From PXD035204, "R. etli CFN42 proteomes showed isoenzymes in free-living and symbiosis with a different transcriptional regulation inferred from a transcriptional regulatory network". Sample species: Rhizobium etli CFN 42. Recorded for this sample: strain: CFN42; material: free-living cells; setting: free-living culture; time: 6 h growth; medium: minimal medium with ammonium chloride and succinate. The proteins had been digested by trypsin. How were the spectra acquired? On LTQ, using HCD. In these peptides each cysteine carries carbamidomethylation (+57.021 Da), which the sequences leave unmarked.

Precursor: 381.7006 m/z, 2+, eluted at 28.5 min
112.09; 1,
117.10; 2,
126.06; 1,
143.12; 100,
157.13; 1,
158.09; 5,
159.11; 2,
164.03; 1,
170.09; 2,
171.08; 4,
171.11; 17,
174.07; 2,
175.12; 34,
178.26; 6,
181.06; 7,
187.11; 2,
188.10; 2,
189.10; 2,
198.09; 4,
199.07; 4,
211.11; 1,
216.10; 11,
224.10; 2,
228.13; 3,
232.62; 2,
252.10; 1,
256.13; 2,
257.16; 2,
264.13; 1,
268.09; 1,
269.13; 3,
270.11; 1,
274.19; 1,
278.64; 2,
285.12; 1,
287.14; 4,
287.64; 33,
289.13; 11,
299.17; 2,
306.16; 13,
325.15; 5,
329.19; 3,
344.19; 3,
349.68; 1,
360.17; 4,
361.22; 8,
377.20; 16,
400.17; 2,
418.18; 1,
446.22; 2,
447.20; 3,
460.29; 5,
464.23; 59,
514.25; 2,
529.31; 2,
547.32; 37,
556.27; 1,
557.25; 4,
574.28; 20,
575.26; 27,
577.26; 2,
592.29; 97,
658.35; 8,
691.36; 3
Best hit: AVQSAMR
Chance of being right: 0.99
Calculated monoisotopic mass: 761.3854 Da
Error: +1.6 ppm
Cleavages seen: 6 of 6
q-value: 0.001
Organism: Rhizobium etli
Observed mass: 761.387 Da
Residues whose order the peaks leave open: none
Matched peaks: y1 at 175.12; y2 at 306.16; y3 at 377.20; y4 at 464.23; y4^2 at 232.62; y5 at 592.29; y6 at 691.36; b2 at 171.11; b3 at 299.17; y1-NH3 at 158.09; y2-NH3 at 289.13; y3-NH3 at 360.17; y4-H2O at 446.22; y4-NH3 at 447.20; y4-NH3^2 at 224.10; y5-H2O at 574.28; y5-NH3 at 575.26; y5-H2O^2 at 287.64; a2 at 143.12; internal QS-CO at 188.10; internal QS-H2O at 198.09; internal QS at 216.10; internal VQ at 228.13; internal QSA-H2O at 269.13; internal QSA at 287.14; internal QSAM at 418.18; imm. R-NH3 at 112.09